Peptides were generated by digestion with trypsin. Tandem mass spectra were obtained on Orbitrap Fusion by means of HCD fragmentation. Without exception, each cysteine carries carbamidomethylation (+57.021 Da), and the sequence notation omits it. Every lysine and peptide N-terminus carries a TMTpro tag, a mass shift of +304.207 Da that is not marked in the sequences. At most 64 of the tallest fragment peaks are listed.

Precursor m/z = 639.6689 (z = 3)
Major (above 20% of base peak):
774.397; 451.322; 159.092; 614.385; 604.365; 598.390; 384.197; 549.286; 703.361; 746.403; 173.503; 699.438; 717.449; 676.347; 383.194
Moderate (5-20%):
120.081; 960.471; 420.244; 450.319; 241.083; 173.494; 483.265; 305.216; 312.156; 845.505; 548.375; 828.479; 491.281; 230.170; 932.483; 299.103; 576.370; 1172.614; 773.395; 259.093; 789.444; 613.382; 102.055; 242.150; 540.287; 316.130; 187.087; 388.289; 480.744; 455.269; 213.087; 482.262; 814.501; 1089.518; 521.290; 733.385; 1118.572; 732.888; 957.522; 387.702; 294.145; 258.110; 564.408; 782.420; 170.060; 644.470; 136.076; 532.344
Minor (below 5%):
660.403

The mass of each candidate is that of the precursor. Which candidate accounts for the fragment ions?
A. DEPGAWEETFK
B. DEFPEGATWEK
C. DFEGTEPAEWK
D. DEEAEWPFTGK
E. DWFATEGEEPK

Option A: DEPGAWEETFK. Compare the matched b and y ions: 11 for A, 3 for B, 2 for C, 3 for D and 3 for E.

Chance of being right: 99%
Assignments: immonium E at 102.055, immonium F at 120.081, immonium W at 159.092, EE-H2O internal at 241.083, EE internal at 259.093, cleaved tag at 305.216, WE internal at 316.130, b1 at 420.244, y1 at 451.322, a2 at 521.290, b2 at 549.286, y2 at 598.390, y9-NH3^2 at 676.347, y3 at 699.438, b4 at 703.361, a5 at 746.403, b5 at 774.397, y4 at 828.479, a6 at 932.483, y5 at 957.522, b6 at 960.471, b7 at 1089.518